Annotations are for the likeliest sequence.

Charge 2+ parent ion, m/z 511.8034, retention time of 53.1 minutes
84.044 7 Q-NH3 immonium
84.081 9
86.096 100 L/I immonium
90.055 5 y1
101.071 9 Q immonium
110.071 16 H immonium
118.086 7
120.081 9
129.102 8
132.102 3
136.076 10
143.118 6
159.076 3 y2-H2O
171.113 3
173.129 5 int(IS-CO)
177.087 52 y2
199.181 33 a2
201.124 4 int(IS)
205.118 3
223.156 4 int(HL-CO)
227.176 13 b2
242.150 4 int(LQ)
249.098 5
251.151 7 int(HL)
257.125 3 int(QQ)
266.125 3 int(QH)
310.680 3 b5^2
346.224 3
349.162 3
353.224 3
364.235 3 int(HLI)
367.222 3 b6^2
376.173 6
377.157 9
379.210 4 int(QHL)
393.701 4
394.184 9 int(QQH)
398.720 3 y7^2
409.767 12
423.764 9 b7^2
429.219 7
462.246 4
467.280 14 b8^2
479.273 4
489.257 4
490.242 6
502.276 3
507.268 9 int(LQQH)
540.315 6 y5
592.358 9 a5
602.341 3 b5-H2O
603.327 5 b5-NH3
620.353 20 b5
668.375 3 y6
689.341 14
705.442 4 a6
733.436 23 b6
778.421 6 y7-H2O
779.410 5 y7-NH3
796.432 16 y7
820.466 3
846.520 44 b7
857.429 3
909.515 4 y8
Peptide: LLQQHLISA
Assignment confidence: confident, 99%
PTMs: none
Formula: C46H79N13O13
Calculated mass: 1021.5920 Da
Precursor mass error: +0.2 ppm
Explained intensity: 76%
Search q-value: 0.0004
Protein match: DNA-binding protein RFX5 (RFX5, P48382)
Location: 230-238
Observed mass: 1021.592 Da
Order not shown by the fragments: none

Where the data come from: Derived from Homo sapiens. Protease digestion: not performed. Recorded with HCD fragmentation (instrument: Orbitrap Fusion).